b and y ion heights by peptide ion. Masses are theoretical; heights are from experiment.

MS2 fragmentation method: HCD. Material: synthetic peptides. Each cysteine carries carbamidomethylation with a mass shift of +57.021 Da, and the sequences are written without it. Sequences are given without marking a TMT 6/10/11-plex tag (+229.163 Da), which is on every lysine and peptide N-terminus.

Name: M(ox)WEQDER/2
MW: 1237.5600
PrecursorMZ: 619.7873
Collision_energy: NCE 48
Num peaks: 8
175.119 50 y1
304.162 100 y2
377.206 3 b1
419.188 2 y3
547.247 5 y4
563.285 1 b2
676.290 2 y5
862.369 3 y6

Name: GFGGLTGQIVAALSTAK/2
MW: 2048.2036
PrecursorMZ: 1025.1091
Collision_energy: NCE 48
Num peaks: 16
287.192 81 b1
376.276 53 y1
434.260 49 b2
447.313 31 y2
491.282 48 b3
548.303 100 b4
635.393 21 y4
661.387 60 b5
748.477 8 y5
762.435 31 b6
819.456 29 b7
890.551 5 y7
947.515 73 b8
1060.599 15 b9
1159.667 8 b10
1230.704 5 b11

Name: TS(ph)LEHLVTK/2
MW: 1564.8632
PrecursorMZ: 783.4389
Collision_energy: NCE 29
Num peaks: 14
331.218 35 b1
376.276 50 y1
477.323 100 y2
498.216 20 b2
576.392 67 y3
611.300 6 b3
740.343 41 b4
826.535 82 y5
877.402 16 b5
955.577 38 y6
990.486 16 b6
1068.661 39 y7
1089.554 16 b7
1235.660 5 y8

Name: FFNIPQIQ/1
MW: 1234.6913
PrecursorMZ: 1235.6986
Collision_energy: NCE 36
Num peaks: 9
147.076 2 y1
260.160 3 y2
377.239 22 b1
485.272 3 y4
524.307 31 b2
638.350 100 b3
751.434 16 b4
848.487 1 b5
976.545 3 b6

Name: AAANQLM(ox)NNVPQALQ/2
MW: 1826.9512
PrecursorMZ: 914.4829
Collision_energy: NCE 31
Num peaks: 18
147.076 19 y1
260.160 11 y2
301.207 3 b1
331.198 7 y3
372.244 6 b2
443.282 7 b3
459.256 2 y4
556.309 100 y5
557.324 23 b4
655.377 4 y6
685.383 22 b5
798.467 27 b6
945.503 14 b7
1059.545 7 b8
1173.588 40 b9
1271.641 2 y11
1272.657 74 b10
1497.768 2 b12

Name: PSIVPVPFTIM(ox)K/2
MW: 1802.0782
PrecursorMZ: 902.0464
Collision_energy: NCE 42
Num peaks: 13
327.223 2 b1
376.276 29 y1
414.255 90 b2
523.311 5 y2
527.339 100 b3
626.407 74 b4
636.395 1 y3
723.460 7 b5
737.443 1 y4
822.529 16 b6
981.564 4 y6
1167.698 1 b9
1177.685 1 y8

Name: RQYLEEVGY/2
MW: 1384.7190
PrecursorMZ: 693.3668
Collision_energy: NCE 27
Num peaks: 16
182.081 11 y1
239.103 16 y2
338.171 2 y3
386.271 2 b1
395.742 4 b4^2
460.264 24 b5^2
514.330 2 b2
524.785 100 b6^2
574.319 53 b7^2
602.830 39 b8^2
677.393 3 b3
790.477 5 b4
919.520 14 b5
1048.562 42 b6
1147.631 11 b7
1204.652 9 b8